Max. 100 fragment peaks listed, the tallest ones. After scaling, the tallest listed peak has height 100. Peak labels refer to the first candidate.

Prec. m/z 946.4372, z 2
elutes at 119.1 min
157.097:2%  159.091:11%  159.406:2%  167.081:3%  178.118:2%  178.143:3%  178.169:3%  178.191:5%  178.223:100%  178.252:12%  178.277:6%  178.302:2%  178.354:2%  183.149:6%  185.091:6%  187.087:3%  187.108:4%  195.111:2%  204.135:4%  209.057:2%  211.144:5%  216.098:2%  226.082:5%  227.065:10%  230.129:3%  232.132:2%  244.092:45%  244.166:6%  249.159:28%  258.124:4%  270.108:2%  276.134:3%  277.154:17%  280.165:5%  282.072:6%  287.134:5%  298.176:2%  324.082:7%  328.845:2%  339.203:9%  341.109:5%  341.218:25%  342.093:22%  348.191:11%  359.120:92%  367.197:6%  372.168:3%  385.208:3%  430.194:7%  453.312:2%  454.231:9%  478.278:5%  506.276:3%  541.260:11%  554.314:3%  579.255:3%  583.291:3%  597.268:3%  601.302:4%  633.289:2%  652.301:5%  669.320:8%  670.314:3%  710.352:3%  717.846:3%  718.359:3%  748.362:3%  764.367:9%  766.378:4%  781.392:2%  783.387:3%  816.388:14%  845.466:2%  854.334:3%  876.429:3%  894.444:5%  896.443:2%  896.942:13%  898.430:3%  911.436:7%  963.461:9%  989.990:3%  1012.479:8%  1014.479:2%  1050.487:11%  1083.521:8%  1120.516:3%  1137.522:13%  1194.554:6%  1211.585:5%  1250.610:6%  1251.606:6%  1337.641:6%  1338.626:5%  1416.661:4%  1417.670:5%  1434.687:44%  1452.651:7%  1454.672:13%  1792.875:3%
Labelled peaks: 204.135 -> y2 +GK | 367.197 -> y3 +Y | 454.231 -> y4 +S | 541.260 -> y5 +S | 669.320 -> y6 +Q | 816.388 -> y7 +F | 963.461 -> y8 +F | 1050.487 -> y9 +S | 1137.522 -> y10 +S | 1250.610 -> y11 +L | 1337.641 -> y12 +S | 1434.687 -> y13 +P | 717.846 -> y13²⁺ | 244.092 -> b2 +DQ | 359.120 -> b3 +D | 187.108 -> y2-NH3 | 1417.670 -> y13-NH3 | 226.082 -> b2-H2O | 227.065 -> b2-NH3 | 341.109 -> b3-H2O | 342.093 -> b3-NH3 | 216.098 -> a2 | 157.097 -> int PS-CO | 167.081 -> int PS-H2O | 185.091 -> int PS | 276.134 -> int FQ | 280.165 -> int PSL-H2O | 298.176 -> int PSL | 385.208 -> int PSLS | 1251.606 -> y11 13C
ID: DQDVPSLSSFFQSSYGK
Match probability: 99%
Runners-up: none in contention
Chemical formula: C84H122N20O30
Calculated mass: 1890.8636 Da
Bonds covered: 14 of 16
Protein's organism: Arabidopsis thaliana

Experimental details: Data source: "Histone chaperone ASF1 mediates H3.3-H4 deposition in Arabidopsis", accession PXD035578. Sample species: Arabidopsis thaliana. Conditions of this sample: strain: Col-0; method: IP-MS, 140 min gradient, Orbitrap. The sample was digested using trypsin. Fragmented by HCD.